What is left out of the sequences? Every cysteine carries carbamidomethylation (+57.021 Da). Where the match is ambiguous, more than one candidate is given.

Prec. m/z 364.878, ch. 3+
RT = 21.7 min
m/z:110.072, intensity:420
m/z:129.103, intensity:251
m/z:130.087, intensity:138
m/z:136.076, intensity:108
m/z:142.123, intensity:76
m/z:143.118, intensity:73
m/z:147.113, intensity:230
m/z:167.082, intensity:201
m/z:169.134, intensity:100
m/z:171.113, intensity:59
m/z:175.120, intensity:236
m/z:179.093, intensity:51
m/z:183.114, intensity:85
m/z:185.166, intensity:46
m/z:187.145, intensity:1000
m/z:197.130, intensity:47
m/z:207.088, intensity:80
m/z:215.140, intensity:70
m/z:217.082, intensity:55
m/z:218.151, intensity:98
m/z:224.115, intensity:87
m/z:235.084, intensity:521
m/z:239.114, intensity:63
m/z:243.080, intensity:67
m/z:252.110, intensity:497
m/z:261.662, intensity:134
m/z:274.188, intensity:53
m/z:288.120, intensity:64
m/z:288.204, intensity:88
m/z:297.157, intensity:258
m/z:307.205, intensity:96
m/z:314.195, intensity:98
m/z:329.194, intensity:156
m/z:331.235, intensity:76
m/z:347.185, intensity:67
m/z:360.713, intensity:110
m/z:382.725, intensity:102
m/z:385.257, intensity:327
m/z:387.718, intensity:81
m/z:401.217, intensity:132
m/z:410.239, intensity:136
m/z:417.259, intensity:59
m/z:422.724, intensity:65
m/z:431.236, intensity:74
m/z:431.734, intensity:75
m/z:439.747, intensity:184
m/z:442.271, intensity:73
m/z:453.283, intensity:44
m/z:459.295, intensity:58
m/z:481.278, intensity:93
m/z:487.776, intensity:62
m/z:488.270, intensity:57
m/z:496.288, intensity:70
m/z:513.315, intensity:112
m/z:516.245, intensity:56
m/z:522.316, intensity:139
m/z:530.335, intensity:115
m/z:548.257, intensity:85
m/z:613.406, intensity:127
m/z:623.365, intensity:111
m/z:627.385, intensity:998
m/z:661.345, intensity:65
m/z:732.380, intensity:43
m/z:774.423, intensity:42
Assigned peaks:
147.113 → y1 +K
218.151 → y2 +A
331.235 → y3 +L
459.295 → y4 +Q
530.335 → y5 +A
627.385 → y6 +P
314.195 → y6^2+
382.725 → y7^2+ +H
439.747 → y8^2+ +N
496.288 → y9^2+ +I
215.140 → b2 +TI
129.103 → y1-H2O
130.087 → y1-NH3
442.271 → y4-NH3
431.236 → y8-NH3^2+
487.776 → y9-NH3^2+
197.130 → b2-H2O
187.145 → a2
224.115 → internal NH-CO
252.110 → internal NH
297.157 → internal PAQ
410.239 → internal PAQL
481.278 → internal PAQLA
110.072 → immonium H
431.734 → y8-NH3^2+ 13C
Candidate peptides:
* TINHPAQLAK | confident
Modified residues: none
Elemental formula: C48H81N15O14
Theoretical neutral mass: 1091.6087 Da
Matched intensity: 56%
Organism: Homo sapiens
Precursor neutral mass: 1091.612 Da

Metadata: The material is from Homo sapiens. These are HCD spectra.